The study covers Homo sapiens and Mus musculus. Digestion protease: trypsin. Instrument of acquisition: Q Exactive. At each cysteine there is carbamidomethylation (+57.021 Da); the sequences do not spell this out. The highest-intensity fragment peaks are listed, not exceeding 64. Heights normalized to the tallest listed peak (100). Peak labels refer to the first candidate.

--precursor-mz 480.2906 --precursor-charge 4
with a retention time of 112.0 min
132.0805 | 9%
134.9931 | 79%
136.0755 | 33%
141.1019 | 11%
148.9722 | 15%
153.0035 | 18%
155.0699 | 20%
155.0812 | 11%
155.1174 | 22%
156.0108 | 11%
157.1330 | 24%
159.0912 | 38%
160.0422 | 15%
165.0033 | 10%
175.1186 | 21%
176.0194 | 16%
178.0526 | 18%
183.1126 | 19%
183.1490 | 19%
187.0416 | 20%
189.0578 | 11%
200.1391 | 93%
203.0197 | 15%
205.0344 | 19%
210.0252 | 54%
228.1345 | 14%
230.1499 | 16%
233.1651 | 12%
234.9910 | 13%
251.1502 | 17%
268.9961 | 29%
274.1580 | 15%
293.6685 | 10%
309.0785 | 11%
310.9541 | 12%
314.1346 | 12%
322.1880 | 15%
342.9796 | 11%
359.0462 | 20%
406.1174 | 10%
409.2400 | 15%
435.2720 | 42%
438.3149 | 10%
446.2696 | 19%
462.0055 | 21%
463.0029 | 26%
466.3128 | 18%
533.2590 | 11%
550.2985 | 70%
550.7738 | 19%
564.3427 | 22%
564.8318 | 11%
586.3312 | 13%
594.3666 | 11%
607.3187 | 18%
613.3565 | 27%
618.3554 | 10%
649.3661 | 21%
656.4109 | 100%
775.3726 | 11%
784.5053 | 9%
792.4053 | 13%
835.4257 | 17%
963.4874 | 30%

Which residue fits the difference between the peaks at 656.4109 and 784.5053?
The gap equals 128.0944 and corresponds to lysine (K), which has a residue mass of 128.0950.

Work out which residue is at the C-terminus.
R, that is, arginine.

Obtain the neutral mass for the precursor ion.
(m/z − 1.00728) × 4 = 1917.133 Da.

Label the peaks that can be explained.
656.4109 -> y6; 200.1391 -> a2; 159.0912 -> immonium W; 613.3565 -> y11(2+); 564.3427 -> y15(3+); 175.1186 -> y1; 446.2696 -> y4; 466.3128 -> PRLV internal; 409.2400 -> y11(3+); 228.1345 -> b2; 564.8318 -> y10(2+); 594.3666 -> b5; 784.5053 -> y7

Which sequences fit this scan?
NIPRLVPGWTKPITIGR
Reliability: near certain, 99%
Likely interfering peptide: NLLHQDAVDLFR (3+, m/z 480.92): 322.1880 -> y2; 435.2720 -> y3; 550.2985 -> y4; 649.3661 -> y5; 792.4053 -> b7; 835.4257 -> y7; 963.4874 -> y8